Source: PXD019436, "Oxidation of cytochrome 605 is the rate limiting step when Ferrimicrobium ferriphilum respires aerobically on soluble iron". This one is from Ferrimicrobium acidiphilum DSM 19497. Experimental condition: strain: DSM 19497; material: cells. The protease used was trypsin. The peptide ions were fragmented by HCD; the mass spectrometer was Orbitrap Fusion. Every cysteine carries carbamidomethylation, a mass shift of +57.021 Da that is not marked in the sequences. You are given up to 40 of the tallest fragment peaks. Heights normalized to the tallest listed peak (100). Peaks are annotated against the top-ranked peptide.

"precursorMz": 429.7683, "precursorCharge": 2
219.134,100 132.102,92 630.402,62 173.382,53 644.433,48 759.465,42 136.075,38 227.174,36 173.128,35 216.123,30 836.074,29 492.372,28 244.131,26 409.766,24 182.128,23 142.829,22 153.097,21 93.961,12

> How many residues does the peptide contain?
Residues: 8.

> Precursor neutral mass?
By the relation M = (m/z − 1.00728) × 2, M is 857.522 Da.

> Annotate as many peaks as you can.
132.102: y1+ | 219.134: y2+ | 644.433: y6+ | 759.465: y7+

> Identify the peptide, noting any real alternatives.
VDKLLASL [0.98]

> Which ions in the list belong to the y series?
y1, y2, y6 and y7.

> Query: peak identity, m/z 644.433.
The ion at m/z 644.433 is y6+, corresponding to the last 6 residues (KLLASL), charge 1+.

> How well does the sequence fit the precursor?
Compared with the calculated m/z (429.7684), the error amounts to -0.2 ppm.